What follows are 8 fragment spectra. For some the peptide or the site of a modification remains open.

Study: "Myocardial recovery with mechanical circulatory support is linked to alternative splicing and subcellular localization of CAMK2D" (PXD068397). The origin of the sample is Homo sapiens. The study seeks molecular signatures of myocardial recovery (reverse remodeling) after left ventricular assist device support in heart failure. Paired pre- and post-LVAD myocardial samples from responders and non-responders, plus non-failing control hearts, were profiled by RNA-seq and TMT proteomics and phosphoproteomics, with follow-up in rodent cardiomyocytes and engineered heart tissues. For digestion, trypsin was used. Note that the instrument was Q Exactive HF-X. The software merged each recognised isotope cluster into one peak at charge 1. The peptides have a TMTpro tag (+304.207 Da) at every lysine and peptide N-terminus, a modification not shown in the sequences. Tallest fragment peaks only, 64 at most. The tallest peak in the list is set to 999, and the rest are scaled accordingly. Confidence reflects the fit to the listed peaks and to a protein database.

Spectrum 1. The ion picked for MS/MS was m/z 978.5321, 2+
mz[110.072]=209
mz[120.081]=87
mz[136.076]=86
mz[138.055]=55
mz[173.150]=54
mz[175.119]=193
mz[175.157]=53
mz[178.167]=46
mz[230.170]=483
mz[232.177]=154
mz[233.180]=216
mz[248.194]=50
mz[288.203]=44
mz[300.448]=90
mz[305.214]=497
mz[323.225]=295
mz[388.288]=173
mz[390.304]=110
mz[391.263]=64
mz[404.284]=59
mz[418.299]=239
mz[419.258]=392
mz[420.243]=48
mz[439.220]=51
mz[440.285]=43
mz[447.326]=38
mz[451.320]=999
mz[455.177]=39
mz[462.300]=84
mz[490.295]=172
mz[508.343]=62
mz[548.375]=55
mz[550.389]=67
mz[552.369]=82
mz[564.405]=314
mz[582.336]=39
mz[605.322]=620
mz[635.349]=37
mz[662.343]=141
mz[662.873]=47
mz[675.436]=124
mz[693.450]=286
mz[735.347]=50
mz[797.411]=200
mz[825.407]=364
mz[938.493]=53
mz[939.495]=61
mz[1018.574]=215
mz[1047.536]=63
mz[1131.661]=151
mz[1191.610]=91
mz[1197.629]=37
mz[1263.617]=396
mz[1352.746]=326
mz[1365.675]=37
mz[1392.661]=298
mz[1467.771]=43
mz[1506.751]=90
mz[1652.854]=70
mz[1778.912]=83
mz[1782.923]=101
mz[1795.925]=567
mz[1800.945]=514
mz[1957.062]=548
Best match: NADGYID(-h2o)LDELK, 50%; NADGYIDLD(-h2o)ELK, 40%
Positional isomers that this scan does not fully resolve.
Identified fragments, taking the likeliest candidate: y1 451.320, y2 564.405, y3 693.450, y6 1018.574, y7 1131.661, b1 419.258, b2 490.295, b3 605.322, b4 662.343, b5 825.407, b6 938.493, b9 1263.617, b10 1392.661, y3-H2O 675.436, a1 391.263, a2 462.300, a5 797.411, int. ID(-h2o)LD 439.220, int. D(-h2o)LDE 455.177, Y immonium 136.076, tag ion 305.214, b6 iso1 939.495

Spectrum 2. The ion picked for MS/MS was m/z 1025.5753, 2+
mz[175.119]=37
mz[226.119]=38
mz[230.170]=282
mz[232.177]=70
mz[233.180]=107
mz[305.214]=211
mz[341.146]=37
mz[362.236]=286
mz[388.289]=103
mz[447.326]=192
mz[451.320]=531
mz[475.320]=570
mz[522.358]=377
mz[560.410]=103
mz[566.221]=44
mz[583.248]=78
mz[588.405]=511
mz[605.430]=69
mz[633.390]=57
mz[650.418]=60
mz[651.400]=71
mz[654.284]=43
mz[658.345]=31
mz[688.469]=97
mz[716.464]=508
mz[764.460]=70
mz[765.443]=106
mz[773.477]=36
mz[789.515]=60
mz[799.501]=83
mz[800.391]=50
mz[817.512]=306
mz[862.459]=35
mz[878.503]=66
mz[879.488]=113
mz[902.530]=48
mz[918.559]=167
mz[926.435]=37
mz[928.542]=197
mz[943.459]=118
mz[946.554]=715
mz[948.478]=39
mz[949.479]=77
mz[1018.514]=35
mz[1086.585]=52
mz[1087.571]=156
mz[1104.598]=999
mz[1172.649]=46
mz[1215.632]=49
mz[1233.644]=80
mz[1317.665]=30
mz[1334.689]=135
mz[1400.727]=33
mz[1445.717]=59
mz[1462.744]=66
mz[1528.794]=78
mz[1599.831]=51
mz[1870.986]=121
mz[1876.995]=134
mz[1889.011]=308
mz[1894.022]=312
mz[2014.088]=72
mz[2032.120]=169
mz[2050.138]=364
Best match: GLLQTEPQ(deam)NNQAK, 50%; GLLQTEPQNN(deam)QAK, 25%; GLLQTEPQN(deam)NQAK, 10%; GLLQTEPQNNQ(deam)AK, 10%
Positional isomers that this scan does not fully resolve.
Identified fragments, taking the likeliest candidate: y1 451.320, y2 522.358, y3 650.418, y4 764.460, y5 878.503, y7 1104.598, y8 1233.644, y9 1334.689, y10 1462.744, b1 362.236, b2 475.320, b3 588.405, b4 716.464, b5 817.512, b6 946.554, b8 1172.649, b10 1400.727, b11 1528.794, b12 1599.831, y3-NH3 633.390, y7-NH3 1087.571, y8-H2O 1215.632, y9-NH3 1317.665, y10-NH3 1445.717, b5-H2O 799.501, b6-H2O 928.542, a2 447.326, a3 560.410, a4 688.469, a5 789.515, a6 918.559, precursor 2050.138, int. PQ(deam)N 341.146, int. PQ(deam)NNQ 583.248, int. PQ(deam)NNQA 654.284, tag ion 305.214

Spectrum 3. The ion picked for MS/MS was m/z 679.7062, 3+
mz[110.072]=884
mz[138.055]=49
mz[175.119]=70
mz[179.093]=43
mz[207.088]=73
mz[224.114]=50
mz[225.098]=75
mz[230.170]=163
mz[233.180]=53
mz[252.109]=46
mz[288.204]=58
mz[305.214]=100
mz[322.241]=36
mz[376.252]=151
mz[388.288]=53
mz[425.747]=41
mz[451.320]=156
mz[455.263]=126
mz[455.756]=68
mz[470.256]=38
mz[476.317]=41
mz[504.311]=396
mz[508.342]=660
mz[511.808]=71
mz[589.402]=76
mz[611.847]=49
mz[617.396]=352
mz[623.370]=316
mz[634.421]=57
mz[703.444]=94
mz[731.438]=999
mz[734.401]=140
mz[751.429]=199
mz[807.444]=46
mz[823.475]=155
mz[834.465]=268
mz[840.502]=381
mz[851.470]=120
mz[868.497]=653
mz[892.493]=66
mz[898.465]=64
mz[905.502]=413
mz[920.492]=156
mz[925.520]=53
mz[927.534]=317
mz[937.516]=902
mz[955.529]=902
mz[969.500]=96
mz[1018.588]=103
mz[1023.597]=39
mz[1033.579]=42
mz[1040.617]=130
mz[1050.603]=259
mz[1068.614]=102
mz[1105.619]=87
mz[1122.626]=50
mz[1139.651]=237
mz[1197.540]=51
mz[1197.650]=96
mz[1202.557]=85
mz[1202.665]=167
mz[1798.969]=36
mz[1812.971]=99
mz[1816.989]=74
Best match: AQINHSIAM(ox)QN(deam)GK, 99%
Identified fragments: y1 451.320, y2 508.342, y3 623.370, y4 751.429, y5 898.465, y6 969.500, b1 376.252, b2 504.311, b3 617.396, b4 731.438, b5 868.497, b6 955.529, b7 1068.614, b8 1139.651, y4-NH3 734.401, y5-CH4SO 834.465, y6-CH4SO 905.502, y7-CH4SO 1018.588, y8-CH4SO 1105.619, b5-NH3 851.470, b5-H2O++ 425.747, b6-H2O 937.516, b7-H2O 1050.603, b8-NH3 1122.626, a2 476.317, a3 589.402, a4 703.444, a5 840.502, a6 927.534, a7 1040.617, int. HS-H2O 207.088, int. NH-CO 224.114, int. HS 225.098, int. NH 252.109, H immonium 110.072, tag ion 305.214

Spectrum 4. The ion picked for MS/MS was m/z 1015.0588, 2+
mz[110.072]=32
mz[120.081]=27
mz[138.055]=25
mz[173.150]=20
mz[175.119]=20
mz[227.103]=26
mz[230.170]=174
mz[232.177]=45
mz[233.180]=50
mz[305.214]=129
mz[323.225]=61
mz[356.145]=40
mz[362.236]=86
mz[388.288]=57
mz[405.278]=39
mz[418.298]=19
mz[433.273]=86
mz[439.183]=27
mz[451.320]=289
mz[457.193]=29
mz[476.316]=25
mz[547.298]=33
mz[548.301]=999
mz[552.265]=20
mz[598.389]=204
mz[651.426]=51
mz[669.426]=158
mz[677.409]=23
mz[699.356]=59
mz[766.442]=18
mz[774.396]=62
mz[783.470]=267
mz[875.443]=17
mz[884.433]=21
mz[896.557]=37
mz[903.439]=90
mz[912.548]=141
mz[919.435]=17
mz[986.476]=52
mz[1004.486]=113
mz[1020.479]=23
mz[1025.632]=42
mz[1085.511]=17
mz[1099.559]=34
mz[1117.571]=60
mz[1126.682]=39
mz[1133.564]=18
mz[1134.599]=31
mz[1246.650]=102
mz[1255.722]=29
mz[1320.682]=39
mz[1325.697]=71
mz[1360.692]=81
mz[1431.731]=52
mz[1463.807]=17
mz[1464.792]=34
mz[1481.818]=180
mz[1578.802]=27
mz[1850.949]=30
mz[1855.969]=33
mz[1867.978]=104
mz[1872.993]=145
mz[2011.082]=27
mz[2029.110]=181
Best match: no peptide assigned

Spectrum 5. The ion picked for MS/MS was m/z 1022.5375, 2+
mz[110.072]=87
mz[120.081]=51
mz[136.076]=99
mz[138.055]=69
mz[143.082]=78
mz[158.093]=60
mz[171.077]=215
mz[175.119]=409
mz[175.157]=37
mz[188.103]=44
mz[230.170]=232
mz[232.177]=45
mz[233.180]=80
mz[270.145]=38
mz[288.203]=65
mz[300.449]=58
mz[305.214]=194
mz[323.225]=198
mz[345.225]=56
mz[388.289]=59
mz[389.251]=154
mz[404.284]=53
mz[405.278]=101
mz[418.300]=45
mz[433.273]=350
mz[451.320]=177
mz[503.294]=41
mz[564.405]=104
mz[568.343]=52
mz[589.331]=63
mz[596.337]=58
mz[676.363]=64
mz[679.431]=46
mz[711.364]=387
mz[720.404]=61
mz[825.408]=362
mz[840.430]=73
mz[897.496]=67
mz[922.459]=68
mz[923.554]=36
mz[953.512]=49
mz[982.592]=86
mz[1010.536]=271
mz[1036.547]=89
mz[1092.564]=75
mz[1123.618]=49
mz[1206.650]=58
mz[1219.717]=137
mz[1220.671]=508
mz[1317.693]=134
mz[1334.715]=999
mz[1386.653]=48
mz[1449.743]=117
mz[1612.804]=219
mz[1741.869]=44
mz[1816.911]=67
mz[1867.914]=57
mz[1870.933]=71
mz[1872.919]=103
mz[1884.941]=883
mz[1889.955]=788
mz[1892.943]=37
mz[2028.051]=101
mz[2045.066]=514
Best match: QYN(deam)NPIGLYSAETLR, 99%
Identified fragments: y1 175.119, y2 288.203, y3 389.251, y5 589.331, y6 676.363, b1 433.273, b2 596.337, b3 711.364, b4 825.408, b5 922.459, b7 1092.564, y1-NH3 158.093, a1 405.278, a2 568.343, Y immonium 136.076, tag ion 305.214

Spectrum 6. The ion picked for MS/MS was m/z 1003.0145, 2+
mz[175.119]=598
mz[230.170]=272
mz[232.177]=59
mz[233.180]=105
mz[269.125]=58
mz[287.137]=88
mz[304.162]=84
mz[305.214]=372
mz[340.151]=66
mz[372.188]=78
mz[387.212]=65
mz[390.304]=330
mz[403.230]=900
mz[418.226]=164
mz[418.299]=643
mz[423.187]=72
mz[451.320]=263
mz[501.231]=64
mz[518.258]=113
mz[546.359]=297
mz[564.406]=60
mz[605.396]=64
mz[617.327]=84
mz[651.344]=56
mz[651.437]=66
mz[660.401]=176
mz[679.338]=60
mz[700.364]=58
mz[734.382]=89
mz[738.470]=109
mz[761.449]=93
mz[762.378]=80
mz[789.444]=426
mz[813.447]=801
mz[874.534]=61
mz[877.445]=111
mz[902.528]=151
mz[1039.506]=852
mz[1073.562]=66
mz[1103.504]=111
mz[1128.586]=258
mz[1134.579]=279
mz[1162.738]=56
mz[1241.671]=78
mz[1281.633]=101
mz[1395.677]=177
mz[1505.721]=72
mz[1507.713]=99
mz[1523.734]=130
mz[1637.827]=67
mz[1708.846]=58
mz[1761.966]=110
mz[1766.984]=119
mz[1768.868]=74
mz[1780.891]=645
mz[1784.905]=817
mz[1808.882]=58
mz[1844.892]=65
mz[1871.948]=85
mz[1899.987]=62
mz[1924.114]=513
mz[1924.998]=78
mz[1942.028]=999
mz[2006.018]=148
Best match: LQNEIED(-h2o)LM(ox)VDVER, 55%; LQNEIE(-h2o)DLM(ox)VDVER, 35%
Positional isomers that this scan does not fully resolve.
Identified fragments, taking the likeliest candidate: y1 175.119, y2 304.162, y3 403.230, y4 518.258, y5 617.327, y7 877.445, y9 1103.504, b1 418.299, b2 546.359, b3 660.401, b4 789.444, b5 902.528, b7 1128.586, b8 1241.671, y2-NH3 287.137, y4-NH3 501.231, y6-CH4SO 700.364, y7-CH4SO 813.447, y9-CH4SO 1039.506, y11-CH4SO 1281.633, y12-CH4SO 1395.677, y13-CH4SO 1523.734, a1 390.304, a4 761.449, a5 874.534, int. IED(-h2o) 340.151, tag ion 305.214

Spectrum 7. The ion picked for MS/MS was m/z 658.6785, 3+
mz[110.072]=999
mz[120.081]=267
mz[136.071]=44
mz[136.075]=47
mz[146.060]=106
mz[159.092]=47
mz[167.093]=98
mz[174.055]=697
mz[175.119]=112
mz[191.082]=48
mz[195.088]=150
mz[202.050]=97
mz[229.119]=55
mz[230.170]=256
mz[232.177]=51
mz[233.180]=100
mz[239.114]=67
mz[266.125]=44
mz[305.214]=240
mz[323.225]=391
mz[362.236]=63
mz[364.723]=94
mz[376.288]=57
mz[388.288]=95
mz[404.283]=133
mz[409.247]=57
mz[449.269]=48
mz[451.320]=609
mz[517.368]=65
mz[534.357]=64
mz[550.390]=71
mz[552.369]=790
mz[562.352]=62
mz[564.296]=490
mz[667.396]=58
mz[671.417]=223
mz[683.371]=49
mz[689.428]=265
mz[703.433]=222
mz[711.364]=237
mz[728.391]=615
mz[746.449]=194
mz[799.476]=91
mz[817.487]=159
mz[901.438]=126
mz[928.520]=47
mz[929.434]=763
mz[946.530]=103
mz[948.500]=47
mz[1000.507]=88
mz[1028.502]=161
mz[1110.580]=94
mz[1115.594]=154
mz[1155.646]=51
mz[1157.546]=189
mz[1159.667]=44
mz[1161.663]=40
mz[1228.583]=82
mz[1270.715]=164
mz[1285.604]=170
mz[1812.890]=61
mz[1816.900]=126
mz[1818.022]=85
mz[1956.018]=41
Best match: GSDFW(diox)VEAGHTK, 90%
Identified fragments: y1 451.320, y2 552.369, y3 689.428, y4 746.449, y5 817.487, y5++ 409.247, y6 946.530, b1 362.236, b2 449.269, b3 564.296, b4 711.364, b5 929.434, b6 1028.502, b7 1157.546, b8 1228.583, b9 1285.604, y2-H2O 534.357, y3-H2O 671.417, y4-H2O++ 364.723, y5-H2O 799.476, y6-H2O 928.520, a4 683.371, a5 901.438, a6 1000.507, int. GH-CO 167.093, int. GH 195.088, int. VE 229.119, int. HT 239.114, int. AGH 266.125, H immonium 110.072, F immonium 120.081, W immonium 159.092, tag ion 305.214

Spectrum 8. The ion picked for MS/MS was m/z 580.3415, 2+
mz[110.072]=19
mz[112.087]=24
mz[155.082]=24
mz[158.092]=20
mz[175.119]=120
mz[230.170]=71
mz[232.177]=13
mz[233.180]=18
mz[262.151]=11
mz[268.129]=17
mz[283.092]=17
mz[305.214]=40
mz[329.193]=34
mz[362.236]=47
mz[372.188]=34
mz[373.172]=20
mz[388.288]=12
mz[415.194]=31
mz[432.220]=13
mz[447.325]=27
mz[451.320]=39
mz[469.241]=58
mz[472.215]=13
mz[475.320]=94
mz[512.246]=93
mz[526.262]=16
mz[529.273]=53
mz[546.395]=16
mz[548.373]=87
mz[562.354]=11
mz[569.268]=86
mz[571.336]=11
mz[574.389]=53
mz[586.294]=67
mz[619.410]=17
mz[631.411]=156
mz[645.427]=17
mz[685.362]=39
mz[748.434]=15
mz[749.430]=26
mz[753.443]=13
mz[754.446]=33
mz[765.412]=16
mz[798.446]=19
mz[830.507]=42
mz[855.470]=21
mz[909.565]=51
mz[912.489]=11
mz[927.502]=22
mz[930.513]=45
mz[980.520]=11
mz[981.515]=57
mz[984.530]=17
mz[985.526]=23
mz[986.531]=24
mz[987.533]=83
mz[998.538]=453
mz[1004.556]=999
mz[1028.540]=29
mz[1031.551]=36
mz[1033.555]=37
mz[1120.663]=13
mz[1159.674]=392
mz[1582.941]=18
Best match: GLVGPP(ox)GSR, 75%
Identified fragments: y1 175.119, y2 262.151, y4 432.220, y5 529.273, y6 586.294, y7 685.362, y8 798.446, b1 362.236, b2 475.320, b3 574.389, b4 631.411, y1-NH3 158.092, y4-NH3 415.194, y5-NH3 512.246, y6-NH3 569.268, a2 447.325, a3 546.395, precursor-H2O++ 571.336, precursor 1159.674, int. GPP(ox) 268.129, R-NH3 immonium 112.087, tag ion 305.214